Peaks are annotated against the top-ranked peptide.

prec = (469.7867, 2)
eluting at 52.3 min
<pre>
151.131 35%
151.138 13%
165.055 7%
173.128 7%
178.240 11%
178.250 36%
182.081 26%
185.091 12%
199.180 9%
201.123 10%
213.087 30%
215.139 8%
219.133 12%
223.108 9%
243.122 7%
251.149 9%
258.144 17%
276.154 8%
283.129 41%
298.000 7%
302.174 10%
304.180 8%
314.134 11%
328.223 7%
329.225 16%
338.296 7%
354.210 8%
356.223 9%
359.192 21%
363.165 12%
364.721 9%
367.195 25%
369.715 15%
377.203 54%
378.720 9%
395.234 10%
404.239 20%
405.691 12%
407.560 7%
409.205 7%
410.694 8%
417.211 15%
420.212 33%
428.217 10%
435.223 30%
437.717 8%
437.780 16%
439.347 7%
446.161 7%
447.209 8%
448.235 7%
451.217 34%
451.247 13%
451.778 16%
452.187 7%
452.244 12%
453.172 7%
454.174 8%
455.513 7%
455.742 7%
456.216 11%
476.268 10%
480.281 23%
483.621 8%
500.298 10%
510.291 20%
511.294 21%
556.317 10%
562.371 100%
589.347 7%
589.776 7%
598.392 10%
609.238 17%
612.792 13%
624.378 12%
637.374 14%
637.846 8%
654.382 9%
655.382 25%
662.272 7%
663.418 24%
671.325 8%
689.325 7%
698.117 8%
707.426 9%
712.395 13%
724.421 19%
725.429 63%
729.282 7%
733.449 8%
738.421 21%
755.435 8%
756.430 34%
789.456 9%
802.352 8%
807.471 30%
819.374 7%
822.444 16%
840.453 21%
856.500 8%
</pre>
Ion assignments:
219.13,y2
276.15,y3
377.20,y4
476.27,y5
589.35,y6
251.15,b2
562.37,b5
663.42,b6
807.47,b8
404.24,b8 2+
201.12,y2-H2O
258.14,y3-H2O
359.19,y4-H2O
789.46,b8-H2O
395.23,b8-H2O 2+
Suggested sequence: IHVLVTGSL
Match confidence: very strong
Mods: none
Elemental formula: C43H75N11O12
Calculated monoisotopic mass: 937.5597 Da
Intensity explained: 22%
Bonds covered: 7 of 8
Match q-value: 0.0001
Order taken from the database: I1-H2

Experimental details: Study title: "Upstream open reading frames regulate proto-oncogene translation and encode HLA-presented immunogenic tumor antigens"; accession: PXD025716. Origin (species): Homo sapiens. Sample details: material: CD34-enriched hematopoietic progenitor cells from mobilized blood; clinical group: benign (no hematological malignancy); extract: HLA class I peptides (W6/32 immunoaffinity); method: nano-LC-MS/MS, Orbitrap Fusion Lumos, CID, positive. No protease was added before measurement. For these spectra the fragmentation method was CID.